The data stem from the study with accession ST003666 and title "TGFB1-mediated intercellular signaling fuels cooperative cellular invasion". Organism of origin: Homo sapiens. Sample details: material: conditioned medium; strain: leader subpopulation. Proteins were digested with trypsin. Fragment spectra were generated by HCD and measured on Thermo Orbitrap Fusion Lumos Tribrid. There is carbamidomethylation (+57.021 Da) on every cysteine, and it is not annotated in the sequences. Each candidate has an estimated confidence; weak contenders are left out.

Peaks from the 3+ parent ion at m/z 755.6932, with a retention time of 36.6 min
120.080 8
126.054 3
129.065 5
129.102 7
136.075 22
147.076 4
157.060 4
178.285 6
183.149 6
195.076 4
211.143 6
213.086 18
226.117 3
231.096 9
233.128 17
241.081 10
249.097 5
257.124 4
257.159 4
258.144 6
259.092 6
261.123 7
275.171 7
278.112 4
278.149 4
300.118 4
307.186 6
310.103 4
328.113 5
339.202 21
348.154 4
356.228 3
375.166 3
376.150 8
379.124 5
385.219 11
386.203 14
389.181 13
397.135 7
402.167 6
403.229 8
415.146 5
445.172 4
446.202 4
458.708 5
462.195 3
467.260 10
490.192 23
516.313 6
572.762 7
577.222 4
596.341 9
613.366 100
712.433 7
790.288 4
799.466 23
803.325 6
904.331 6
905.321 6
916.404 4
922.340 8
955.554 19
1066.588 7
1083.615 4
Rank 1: EESSPDYNPYQGVSVPLQQK
Confidence: 99%
Chemical formula: C99H149N25O36
Calculated mass: 2264.0597 Da
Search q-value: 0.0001
Source protein: Secretogranin-2 (SCG2, P13521)
Position in protein: 72-91
Neutral mass: 2264.058 Da
Stretches of unproven order: S3-N8, P9-Y10, G12-V13, Q19-K20
What each peak is:
y5	613.366
internal PDYN	490.192
y7	799.466
imm. Y	136.075
internal PLQ	339.202
y9	955.554
internal PD	213.086
internal PY-CO	233.128
y3-NH3	386.203
internal PYQ	389.181
y3-H2O	385.219
internal PLQQ	467.260
b2-H2O	241.081
a2	231.096
y5-NH3	596.341
internal PDY	376.150
y3	403.229
b8	922.340
y1-H2O	129.102
y2	275.171
y6	712.433
internal PY	261.123
y10-NH3	1066.588
y5²⁺	307.186
internal PL	211.143
y4	516.313
b8-H2O	904.331
internal PL-CO	183.149
y2-NH3	258.144
b2	259.092
b8-NH3	905.321
b3-H2O	328.113
b4-H2O	415.146
internal QQ	257.124
internal SPD	300.118
y2-H2O	257.159
internal YN	278.112
internal PYQG	446.202
y10	1083.615
b7-H2O	790.288
internal YNP	375.166